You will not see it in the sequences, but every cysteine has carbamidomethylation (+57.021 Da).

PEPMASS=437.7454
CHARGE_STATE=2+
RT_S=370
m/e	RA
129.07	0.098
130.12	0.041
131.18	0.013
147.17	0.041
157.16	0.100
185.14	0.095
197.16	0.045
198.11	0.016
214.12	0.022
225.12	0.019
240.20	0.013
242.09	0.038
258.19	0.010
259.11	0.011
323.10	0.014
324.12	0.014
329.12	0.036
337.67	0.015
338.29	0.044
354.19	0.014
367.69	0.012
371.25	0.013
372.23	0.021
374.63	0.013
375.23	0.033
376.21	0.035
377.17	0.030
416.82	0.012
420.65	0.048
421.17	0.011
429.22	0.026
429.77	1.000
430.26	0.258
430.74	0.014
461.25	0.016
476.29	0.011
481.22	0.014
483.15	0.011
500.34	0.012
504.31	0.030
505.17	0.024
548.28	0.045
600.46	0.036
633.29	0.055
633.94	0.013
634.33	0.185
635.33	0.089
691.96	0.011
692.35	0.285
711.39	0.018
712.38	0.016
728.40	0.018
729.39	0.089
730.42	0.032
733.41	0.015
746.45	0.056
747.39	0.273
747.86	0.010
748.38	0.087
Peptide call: KIEEVEK
Estimated confidence: probable
Molecular formula: C38H67N9O14
Calculated mass: 873.4807 Da
Error: -5.1 ppm
Intensity explained: 13%
Bonds covered: 5 of 6
Measured neutral mass: 873.476 Da
Peak labels: y1-H2O 129.07; y6-NH3 729.39; y6 746.45; y5 633.29; y1 147.17; b2 242.09; y3 375.23; y6-NH3 isotope 730.42; y4 504.31; a2 214.12

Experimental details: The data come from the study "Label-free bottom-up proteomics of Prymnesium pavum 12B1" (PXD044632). Taxon: Prymnesium parvum. Recorded for this sample: strain: 12B1; material: lyophilized cell pellet; extract: tryptic peptides (urea/SDS lysate). Peptides were produced with trypsin as the protease. Run on Orbitrap Fusion, fragmented with CID. MS2 resolution: low (0.5 m/z tolerance).